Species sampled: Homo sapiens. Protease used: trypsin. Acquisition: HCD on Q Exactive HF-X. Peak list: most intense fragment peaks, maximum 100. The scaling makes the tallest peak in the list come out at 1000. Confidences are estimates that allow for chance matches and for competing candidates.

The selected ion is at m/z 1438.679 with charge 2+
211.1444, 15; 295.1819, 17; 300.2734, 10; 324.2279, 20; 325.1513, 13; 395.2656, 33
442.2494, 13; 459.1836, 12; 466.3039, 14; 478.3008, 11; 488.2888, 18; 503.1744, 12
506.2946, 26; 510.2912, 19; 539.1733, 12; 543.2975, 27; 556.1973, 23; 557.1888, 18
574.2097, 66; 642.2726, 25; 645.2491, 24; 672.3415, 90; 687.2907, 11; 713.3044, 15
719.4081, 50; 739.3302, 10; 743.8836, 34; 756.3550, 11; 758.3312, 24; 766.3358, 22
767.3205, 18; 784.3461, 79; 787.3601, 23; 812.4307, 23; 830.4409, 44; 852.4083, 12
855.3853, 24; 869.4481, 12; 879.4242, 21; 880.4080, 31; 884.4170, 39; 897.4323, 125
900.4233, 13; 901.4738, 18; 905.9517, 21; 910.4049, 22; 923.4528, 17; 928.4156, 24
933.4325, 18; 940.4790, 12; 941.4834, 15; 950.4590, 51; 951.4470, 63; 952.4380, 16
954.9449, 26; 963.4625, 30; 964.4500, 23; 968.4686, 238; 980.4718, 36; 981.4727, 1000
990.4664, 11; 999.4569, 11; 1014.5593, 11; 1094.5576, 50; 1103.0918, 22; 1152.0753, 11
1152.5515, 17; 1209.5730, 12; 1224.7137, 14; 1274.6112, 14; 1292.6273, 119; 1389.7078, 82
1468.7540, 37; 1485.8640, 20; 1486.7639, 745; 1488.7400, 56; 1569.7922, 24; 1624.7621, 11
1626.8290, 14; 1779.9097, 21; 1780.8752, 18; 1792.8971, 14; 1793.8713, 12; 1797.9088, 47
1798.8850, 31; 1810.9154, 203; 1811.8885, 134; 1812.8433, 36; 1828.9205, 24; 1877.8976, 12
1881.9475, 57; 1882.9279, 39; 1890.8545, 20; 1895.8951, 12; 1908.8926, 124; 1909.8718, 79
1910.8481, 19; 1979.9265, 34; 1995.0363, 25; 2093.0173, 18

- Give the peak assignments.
  295.1819: y_3 | 442.2494: y_4 | 543.2975: y_5 | 672.3415: y_6 | 787.3601: y_7 | 884.4170: y_8 | 981.4727: y_9 | 1094.5576: y_10 | 1389.7078: y_13 | 1486.7639: y_14 | 743.8836: y_14²⁺ | 1908.8926: y_18 | 954.9449: y_18²⁺ | 1979.9265: y_19 | 990.4664: y_19²⁺ | 2093.0173: y_20 | 1152.0753: y_22²⁺ | 459.1836: b_5 | 574.2097: b_6 | 784.3461: b_8 | 897.4323: b_9 | 968.4686: b_10 | 1152.5515: b_12 | 1209.5730: b_13 | 963.4625: y_9-H2O | 964.4500: y_9-NH3 | 1468.7540: y_14-H2O | 1569.7922: y_15-H3PO4 | 1626.8290: y_16-H3PO4 | 1810.9154: y_18-H3PO4 | 905.9517: y_18-H3PO4²⁺ | 1881.9475: y_19-H3PO4 | 941.4834: y_19-H3PO4²⁺ | 1995.0363: y_20-H3PO4 | 1103.0918: y_22-H3PO4²⁺ | 556.1973: b_6-H2O | 557.1888: b_6-NH3 | 766.3358: b_8-H2O | 767.3205: b_8-NH3 | 879.4242: b_9-H2O | 880.4080: b_9-NH3 | 950.4590: b_10-H2O | 951.4470: b_10-NH3 | 1797.9088: b_19-H3PO4 | 756.3550: a_8 | 940.4790: a_10 | 211.1444: int PI | 324.2279: int PIL | 395.2656: int PILA | 506.2946: int PPPTI

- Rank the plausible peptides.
  AGSNEDPILAPSGT(ph)PPPTIPPDETFGGR(+6)
Conf.: confident